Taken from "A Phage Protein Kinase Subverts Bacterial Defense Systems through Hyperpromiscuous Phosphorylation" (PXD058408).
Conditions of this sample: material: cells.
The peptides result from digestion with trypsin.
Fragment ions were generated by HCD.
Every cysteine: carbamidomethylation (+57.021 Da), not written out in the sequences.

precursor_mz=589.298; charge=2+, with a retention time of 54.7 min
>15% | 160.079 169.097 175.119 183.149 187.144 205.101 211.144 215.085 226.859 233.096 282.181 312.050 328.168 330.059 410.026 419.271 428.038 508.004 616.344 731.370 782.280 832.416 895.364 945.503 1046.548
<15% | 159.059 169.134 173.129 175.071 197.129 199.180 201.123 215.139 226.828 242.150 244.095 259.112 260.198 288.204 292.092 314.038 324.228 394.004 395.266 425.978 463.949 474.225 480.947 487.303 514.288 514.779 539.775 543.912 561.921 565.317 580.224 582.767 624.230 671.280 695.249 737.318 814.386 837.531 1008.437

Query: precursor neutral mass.
From (m/z − 1.00728) × 2 we get 1176.581 Da.

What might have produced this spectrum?
MTLTDEQALR - 0.99

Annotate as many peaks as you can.
m/z 175.12: y1
m/z 205.10: a2
m/z 215.09: b2-H2O
m/z 233.10: b2
m/z 288.20: y2
m/z 328.17: b3-H2O
m/z 487.30: y4
m/z 514.78: y9-H2O++
m/z 616.34: y5
m/z 731.37: y6
m/z 832.42: y7
m/z 945.50: y8
m/z 1046.55: y9

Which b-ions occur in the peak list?
b2.

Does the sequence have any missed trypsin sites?
None present.

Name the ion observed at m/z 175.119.
m/z 175.119 is identified as y1, representing the last residue (R), charge 1+.

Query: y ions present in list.
y1, y2, y4, y5, y6, y7, y8 and y9.